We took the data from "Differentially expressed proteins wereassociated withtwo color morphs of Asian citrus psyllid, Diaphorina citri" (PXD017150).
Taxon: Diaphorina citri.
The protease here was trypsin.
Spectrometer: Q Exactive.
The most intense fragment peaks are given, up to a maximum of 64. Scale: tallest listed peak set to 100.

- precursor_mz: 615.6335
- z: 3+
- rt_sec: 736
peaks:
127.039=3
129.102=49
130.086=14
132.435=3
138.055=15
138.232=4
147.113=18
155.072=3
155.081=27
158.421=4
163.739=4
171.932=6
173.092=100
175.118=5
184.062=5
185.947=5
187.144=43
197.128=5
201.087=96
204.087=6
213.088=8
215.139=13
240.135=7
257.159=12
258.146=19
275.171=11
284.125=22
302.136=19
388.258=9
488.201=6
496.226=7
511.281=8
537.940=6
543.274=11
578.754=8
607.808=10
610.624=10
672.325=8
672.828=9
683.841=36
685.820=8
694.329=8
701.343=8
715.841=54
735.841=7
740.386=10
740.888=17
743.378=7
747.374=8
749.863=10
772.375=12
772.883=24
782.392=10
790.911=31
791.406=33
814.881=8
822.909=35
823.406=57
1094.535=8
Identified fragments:
* 129.102 = y1-H2O
* 130.086 = y1-NH3
* 147.113 = y1
* 173.092 = a2
* 187.144 = int TL-CO
* 197.128 = int TL-H2O
* 201.087 = b2
* 215.139 = int TL
* 257.159 = y2-H2O
* 258.146 = y2-NH3
* 275.171 = y2
* 284.125 = b3-H2O
* 302.136 = b3
* 388.258 = y3
* 511.281 = y8-CH4SO++
* 543.274 = y8++
* 607.808 = y9++
* 672.325 = y10++
* 672.828 = y10++ M+1
* 683.841 = y11-CH4SO++
* 715.841 = y11++
* 740.386 = y12-CH4SO++
* 740.888 = y12-CH4SO++ M+1
* 772.375 = y12++
* 790.911 = y13-CH4SO++
* 822.909 = y13++
* 823.406 = y13++ M+1
Peptide call: AETLSEEHRQEM[+15.9949]LQK - almost certain
Chemical formula: C75H125N23O29S
Theoretical neutral mass: 1843.8734 Da
Mass error: +2.8 ppm
Explained intensity: 72%
Order not fixed by the main ion series: A1-E2, H8-M12